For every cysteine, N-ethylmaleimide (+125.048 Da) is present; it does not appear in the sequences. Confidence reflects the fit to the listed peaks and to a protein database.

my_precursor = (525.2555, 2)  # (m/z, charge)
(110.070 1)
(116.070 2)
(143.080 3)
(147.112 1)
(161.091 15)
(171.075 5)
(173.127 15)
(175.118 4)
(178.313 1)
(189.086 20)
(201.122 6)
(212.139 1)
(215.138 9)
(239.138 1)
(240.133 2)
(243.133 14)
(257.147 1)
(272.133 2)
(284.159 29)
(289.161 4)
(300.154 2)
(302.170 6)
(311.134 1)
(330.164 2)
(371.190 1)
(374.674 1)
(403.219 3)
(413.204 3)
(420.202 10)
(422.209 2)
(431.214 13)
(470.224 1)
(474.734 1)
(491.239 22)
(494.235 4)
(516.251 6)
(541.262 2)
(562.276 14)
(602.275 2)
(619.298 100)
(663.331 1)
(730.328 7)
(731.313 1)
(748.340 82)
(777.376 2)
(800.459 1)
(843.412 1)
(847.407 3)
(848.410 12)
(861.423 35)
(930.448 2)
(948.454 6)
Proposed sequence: TSLEGAAMNR
Match probability: 99%
Chemical formula: C41H72N14O16S
Calculated mass: 1048.4971 Da
Intensity explained: 93%
Precursor neutral mass: 1048.496 Da
Order not shown by the fragments: none
Peaks accounted for: y1 175.12, y2 289.16, y3 420.20, y4 491.24, y5 562.28, y6 619.30, y7 748.34, y7²⁺ 374.67, y8 861.42, y9 948.45, y9²⁺ 474.73, b2 189.09, b3 302.17, b4 431.21, y2-NH3 272.13, y6-NH3 602.28, y7-H2O 730.33, y7-NH3 731.31, y8-H2O 843.41, y8-H2O²⁺ 422.21, y9-H2O 930.45, b2-H2O 171.08, b3-H2O 284.16, b4-H2O 413.20, b5-H2O 470.22, b6-H2O 541.26, a2 161.09, a4 403.22, parent-H2O²⁺ 516.25, internal-AA 143.08, internal-SL-CO 173.13, internal-SL 201.12, internal-LE-CO 215.14, internal-LE 243.13, internal-LEG 300.15, internal-SLE 330.16, internal-LEGA 371.19

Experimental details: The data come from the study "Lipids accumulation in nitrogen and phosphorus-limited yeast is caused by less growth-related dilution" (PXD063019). Species listed for the study: Yarrowia lipolytica and Rhodotorula toruloides. Conditions of this sample: strain: IFO0880; material: cells; method: label-free data-dependent acquisition, Orbitrap Fusion Lumos. Peptides were generated by digestion with trypsin. Tandem mass spectra were obtained by HCD.